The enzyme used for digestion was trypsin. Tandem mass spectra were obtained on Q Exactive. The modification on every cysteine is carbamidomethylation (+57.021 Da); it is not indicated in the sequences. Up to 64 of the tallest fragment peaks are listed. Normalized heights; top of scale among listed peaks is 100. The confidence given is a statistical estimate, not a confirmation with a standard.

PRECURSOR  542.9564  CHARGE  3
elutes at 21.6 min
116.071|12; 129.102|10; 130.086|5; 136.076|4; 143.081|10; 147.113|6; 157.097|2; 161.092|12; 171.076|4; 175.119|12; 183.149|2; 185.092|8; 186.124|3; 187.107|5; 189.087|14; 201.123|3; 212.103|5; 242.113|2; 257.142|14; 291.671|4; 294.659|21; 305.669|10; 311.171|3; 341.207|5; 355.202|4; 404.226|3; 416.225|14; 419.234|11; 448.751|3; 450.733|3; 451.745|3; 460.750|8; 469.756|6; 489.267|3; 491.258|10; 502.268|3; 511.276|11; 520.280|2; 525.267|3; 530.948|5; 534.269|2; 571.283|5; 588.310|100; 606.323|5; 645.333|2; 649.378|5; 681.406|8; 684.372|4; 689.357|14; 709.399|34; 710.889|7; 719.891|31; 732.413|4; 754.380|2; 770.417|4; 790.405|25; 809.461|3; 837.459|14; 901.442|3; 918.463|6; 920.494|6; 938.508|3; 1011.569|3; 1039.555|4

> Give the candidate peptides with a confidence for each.
STARPPVQTTPSTQR - almost certain, 99%

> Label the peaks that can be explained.
157.097: internal PS-CO | 161.092: a_2 | 171.076: b_2-H2O | 175.119: y_1 | 185.092: internal PS | 189.087: b_2 | 242.113: b_3-H2O | 257.142: b_5 2+ | 294.659: y_5 2+ | 305.669: b_6 2+ | 355.202: b_7 2+ | 404.226: y_3 | 416.225: b_4 | 419.234: b_8 2+ | 450.733: y_8-H2O 2+ | 460.750: b_9-H2O 2+ | 469.756: b_9 2+ | 491.258: y_4 | 511.276: b_10-H2O 2+ | 520.280: b_10 2+ | 571.283: y_5-NH3 | 588.310: y_5 | 606.323: y_11 2+ | 681.406: a_7 | 684.372: y_12 2+ | 689.357: y_6 | 709.399: b_7 | 710.889: y_13-H2O 2+ | 719.891: y_13 2+ | 770.417: y_14 2+ | 790.405: y_7 | 809.461: a_8 | 837.459: b_8 | 901.442: y_8-NH3 | 918.463: y_8 | 920.494: b_9-H2O | 938.508: b_9 | 1039.555: b_10

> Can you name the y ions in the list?
y1, y3, y4, y5, y6, y7, y8, y11, y12, y13 and y14.